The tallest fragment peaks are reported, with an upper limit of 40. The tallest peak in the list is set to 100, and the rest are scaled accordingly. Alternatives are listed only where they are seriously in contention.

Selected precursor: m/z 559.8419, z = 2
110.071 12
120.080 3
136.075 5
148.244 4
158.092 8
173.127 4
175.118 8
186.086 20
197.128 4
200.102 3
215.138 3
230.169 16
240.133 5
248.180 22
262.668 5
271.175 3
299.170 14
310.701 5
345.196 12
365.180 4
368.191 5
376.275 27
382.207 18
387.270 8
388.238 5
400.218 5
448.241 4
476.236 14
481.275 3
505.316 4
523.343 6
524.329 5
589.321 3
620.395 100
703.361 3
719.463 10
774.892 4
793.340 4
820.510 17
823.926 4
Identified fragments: immonium F (120.080), a2 (158.092), b2 (186.086), internal-VP (197.128), internal-IT (215.138), intact tag (230.169), a3 (271.175), b3 (299.170), y1 (376.275), b4-H2O (382.207), b4 (400.218), b5-H2O (481.275), y2 (523.343), y3 (620.395), y4 (719.463), y5 (820.510)
Leading candidate: NAITVPFK[+229.1629]
Confidence: 0.99
PTMs: a TMT 6/10/11-plex tag on K8; Molecular formula: C50[13C]4H88N11[15N]O13; Calculated mass: 1117.6698 Da; Precursor mass error: -0.5 ppm; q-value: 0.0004; Protein match: Purine rich element binding protein B (PURB, A0ABI7XAG7); Position in protein: 252-259; Taxon: Felis catus; Observed mass: 1117.669 Da; Stretches of unproven order: N1-A2

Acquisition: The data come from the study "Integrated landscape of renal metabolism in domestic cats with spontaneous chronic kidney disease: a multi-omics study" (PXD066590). Origin (species): Felis catus. Recorded for this sample: material: kidney cortex. Enzyme: trypsin. The measurements were made on Orbitrap Fusion Lumos.